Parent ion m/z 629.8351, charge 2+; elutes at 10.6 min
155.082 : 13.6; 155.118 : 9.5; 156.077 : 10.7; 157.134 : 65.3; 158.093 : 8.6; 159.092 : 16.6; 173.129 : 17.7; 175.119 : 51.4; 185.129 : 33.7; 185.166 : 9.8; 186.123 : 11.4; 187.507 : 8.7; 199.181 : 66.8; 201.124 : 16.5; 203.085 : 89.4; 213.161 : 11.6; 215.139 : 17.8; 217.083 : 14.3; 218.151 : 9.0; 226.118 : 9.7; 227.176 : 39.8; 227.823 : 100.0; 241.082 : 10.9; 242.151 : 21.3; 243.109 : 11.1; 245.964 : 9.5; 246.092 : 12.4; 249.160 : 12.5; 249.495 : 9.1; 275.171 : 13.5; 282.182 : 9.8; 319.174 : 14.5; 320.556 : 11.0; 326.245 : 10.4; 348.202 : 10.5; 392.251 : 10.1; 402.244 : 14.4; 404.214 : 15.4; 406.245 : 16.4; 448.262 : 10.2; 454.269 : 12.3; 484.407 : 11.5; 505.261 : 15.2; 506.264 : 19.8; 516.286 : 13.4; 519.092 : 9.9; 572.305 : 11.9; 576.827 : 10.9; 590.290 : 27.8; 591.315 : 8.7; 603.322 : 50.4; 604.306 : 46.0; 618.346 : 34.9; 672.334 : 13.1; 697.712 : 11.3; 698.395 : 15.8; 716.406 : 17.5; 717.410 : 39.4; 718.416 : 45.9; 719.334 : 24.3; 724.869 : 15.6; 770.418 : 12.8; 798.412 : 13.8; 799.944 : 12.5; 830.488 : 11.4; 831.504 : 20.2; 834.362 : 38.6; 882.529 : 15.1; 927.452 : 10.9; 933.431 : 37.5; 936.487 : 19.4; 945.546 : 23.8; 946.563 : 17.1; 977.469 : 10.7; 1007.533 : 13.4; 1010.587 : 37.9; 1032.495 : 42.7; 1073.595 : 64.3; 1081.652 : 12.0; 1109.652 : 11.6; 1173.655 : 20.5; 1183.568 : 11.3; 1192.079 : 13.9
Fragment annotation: y1 = 175.119; y3 = 319.174; y6 = 604.306; y7 = 719.334; y8 = 834.362; y9 = 933.431; y10 = 1032.495; b2 = 227.176; b3 = 326.245; y1-NH3 = 158.093; a2 = 199.181
Match: LLVVDDVADSGR
Certainty: very strong, 99%
Mods: none | Elemental formula: C53H91N15O20 | Precursor error: -0.7 ppm | Explained intensity: 21% | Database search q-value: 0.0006 | Observed mass: 1257.656 Da | Order not shown by the fragments: V7-D9, S10-G11
Probable co-eluting peptide: LRAEAQEEGAQIIAEMK, 3+, precursor 629.66. Ions: y5 = 591.315; b7 = 798.412; b8 = 927.452; b11 = 1183.568

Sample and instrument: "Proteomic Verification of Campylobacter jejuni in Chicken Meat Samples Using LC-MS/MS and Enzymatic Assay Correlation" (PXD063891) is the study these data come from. Sample details: material: bacterial colonies isolated from retail chicken meat; medium: selective agar, microaerobic, 37 °C; extract: whole-cell lysate, in-gel trypsin digest. Enzyme used for proteolysis: trypsin. Instrument | Orbitrap Exploris 240.